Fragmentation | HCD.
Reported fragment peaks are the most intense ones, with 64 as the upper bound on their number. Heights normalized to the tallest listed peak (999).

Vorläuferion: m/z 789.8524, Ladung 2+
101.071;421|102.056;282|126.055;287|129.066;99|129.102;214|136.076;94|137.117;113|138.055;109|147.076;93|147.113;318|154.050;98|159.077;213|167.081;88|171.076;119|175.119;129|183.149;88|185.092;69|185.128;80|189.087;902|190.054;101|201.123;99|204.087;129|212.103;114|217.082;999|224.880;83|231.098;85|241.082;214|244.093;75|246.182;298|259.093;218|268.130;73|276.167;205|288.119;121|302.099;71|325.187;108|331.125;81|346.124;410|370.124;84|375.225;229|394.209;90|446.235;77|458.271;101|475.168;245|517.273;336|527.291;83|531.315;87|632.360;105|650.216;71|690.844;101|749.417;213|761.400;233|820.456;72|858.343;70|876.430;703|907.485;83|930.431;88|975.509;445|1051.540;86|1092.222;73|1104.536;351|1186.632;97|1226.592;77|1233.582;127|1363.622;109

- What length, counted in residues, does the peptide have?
  Residue count: 14.

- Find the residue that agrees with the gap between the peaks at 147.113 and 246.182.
  The gap is 99.069, which matches valine (V), residue mass 99.068.

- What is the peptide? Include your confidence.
  SEEEEVDETGVEVK [99%]

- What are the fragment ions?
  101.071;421 ?|102.056;282 immonium E|126.055;287 ?|129.066;99 ?|129.102;214 y1-H2O|136.076;94 ?|137.117;113 ?|138.055;109 ?|147.076;93 ?|147.113;318 y1|154.050;98 ?|159.077;213 int(TG)|167.081;88 ?|171.076;119 ?|175.119;129 ?|183.149;88 ?|185.092;69 ?|185.128;80 ?|189.087;902 a2|190.054;101 ?|201.123;99 ?|204.087;129 ?|212.103;114 ?|217.082;999 b2|224.880;83 ?|231.098;85 int(ET)|241.082;214 int(EE-H2O)|244.093;75 ?|246.182;298 y2|259.093;218 int(EE)|268.130;73 ?|276.167;205 ?|288.119;121 int(ETG)|302.099;71 ?|325.187;108 ?|331.125;81 ?|346.124;410 b3|370.124;84 ?|375.225;229 y3|394.209;90 ?|446.235;77 ?|458.271;101 ?|475.168;245 b4|517.273;336 ?|527.291;83 ?|531.315;87 y5|632.360;105 y6|650.216;71 ?|690.844;101 ?|749.417;213 ?|761.400;233 y7|820.456;72 ?|858.343;70 ?|876.430;703 y8|907.485;83 ?|930.431;88 ?|975.509;445 y9|1051.540;86 ?|1092.222;73 ?|1104.536;351 y10|1186.632;97 ?|1226.592;77 ?|1233.582;127 y11|1363.622;109 ?

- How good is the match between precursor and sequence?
  From the calculated m/z, 789.8545, an error of -2.7 ppm follows.

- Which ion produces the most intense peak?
  The ion b2 accounts for m/z 217.082: the first 2 residues (SE), charge 1+.

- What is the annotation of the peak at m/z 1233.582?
  mz=1233.582; ion=y11; description=the last 11 residues (EEVDETGVEVK), charge 1+

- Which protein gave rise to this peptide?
  Nascent polypeptide-associated complex subunit alpha (NACA, Q13765), residues 166 to 179; the same sequence is also encoded elsewhere (other genes: 1).